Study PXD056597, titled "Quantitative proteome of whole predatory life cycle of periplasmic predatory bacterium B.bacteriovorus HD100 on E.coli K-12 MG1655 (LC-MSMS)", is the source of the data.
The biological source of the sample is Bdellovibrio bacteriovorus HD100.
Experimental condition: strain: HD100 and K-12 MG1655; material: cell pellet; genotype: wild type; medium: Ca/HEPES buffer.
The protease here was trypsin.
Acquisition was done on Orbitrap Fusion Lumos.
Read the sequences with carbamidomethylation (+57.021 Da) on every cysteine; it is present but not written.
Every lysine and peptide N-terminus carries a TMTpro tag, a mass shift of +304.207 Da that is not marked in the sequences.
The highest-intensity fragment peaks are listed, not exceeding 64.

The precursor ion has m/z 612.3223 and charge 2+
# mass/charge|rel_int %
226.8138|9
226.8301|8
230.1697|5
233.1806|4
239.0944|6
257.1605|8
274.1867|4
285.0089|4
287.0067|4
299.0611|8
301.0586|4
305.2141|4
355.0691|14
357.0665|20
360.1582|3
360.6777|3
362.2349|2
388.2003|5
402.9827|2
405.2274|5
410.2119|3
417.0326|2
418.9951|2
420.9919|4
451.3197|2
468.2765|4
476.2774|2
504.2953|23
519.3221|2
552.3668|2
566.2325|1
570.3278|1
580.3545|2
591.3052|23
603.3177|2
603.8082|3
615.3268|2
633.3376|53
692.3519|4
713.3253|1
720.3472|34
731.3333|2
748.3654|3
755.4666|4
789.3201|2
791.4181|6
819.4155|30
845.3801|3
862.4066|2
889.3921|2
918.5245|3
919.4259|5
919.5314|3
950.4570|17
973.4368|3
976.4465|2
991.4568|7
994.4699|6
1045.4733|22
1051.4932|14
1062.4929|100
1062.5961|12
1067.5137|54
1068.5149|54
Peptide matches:
  GNDEVMVR [0.99]
Modifications: only the fixed ones; Elemental formula: C44[13C]7H87N13[15N]2O17S; Matched intensity: 37%; Bond coverage: 6 of 7; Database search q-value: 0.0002; Protein: Aconitate hydratase (acnA, Q6MIH9); Taxon: Bdellovibrio bacteriovorus; Stretches of unproven order: V7-R8
Assignments: 274.1867 = y2, 405.2274 = y3, 504.2953 = y4, 633.3376 = y5, 748.3654 = y6, 862.4066 = y7, 362.2349 = b1, 476.2774 = b2, 591.3052 = b3, 720.3472 = b4, 819.4155 = b5, 950.4570 = b6, 257.1605 = y2-NH3, 388.2003 = y3-NH3, 615.3268 = y5-H2O, 731.3333 = y6-NH3, 845.3801 = y7-NH3, 692.3519 = a4, 791.4181 = a5, 603.3177 = prec-H2O++, 603.8082 = prec-NH3++, 360.1582 = int(EVM), 305.2141 = cleaved tag